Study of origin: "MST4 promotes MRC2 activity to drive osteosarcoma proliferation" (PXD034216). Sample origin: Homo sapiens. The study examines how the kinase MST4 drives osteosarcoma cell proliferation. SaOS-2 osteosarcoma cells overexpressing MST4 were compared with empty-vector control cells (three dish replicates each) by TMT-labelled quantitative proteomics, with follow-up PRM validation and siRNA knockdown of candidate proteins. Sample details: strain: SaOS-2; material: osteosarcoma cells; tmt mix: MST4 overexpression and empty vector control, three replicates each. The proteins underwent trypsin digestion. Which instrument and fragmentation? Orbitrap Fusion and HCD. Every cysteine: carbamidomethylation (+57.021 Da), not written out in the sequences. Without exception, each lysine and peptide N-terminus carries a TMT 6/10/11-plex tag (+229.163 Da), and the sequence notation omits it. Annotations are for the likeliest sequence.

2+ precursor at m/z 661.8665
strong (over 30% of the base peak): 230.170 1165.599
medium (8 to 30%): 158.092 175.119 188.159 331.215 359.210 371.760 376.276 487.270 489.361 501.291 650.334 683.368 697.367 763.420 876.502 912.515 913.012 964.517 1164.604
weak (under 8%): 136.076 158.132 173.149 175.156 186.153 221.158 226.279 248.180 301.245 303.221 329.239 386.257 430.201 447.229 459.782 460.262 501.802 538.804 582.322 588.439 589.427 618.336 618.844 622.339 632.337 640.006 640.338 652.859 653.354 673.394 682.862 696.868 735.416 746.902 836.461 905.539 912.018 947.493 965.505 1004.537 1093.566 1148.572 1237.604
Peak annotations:
* 230.170 = whole tag
* 175.119 = y1
* 763.420 = b4
* 650.334 = b3
* 487.270 = b2
* 876.502 = b5
* 158.092 = y1-17
* 964.517 = y8
* 331.215 = a1
* 359.210 = b1
* 136.076 = immonium Y
* 836.461 = y7
* 653.354 = precursor-17^2
* 622.339 = a3
* 673.394 = y6
* 652.859 = precursor-18^2
* 947.493 = y8-17
* 735.416 = a4
* 430.201 = y4-17
* 447.229 = y4
Proposed peptide: EQYLIQGSR (99%)
Modifications: only the fixed ones
Calculated mass: 1321.7193 Da
Bond coverage: 6 of 8
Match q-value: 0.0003
From protein: DNA polymerase subunit gamma-1 (POLG, P54098)
Taxon: Homo sapiens
Order taken from the database: Q6-S8